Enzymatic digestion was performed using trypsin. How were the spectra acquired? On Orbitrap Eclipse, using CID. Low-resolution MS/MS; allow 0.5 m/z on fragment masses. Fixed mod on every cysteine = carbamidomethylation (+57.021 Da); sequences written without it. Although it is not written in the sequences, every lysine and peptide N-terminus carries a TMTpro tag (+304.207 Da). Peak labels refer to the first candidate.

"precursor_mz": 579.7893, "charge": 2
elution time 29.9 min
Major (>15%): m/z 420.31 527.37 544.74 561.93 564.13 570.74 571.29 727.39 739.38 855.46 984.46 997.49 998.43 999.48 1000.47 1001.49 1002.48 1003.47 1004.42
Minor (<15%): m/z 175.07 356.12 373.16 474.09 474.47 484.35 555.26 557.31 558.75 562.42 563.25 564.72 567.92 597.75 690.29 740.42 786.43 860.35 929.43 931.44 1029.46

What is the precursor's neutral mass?
Take the m/z, subtract 1.00728, multiply what remains by 2, and you get 1157.564 Da.

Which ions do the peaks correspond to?
739.38 y6; 570.74 parent-H2O^2; 420.31 b1; 984.46 b6; 727.39 b4; 855.46 b5; 740.42 y6 M+1; 175.07 y1

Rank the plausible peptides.
  DSGYQER (98%)

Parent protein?
Ferredoxin (KY5_7221, A0A291QKK6), residues 144 to 150.

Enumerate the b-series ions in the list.
b1, b4, b5 and b6.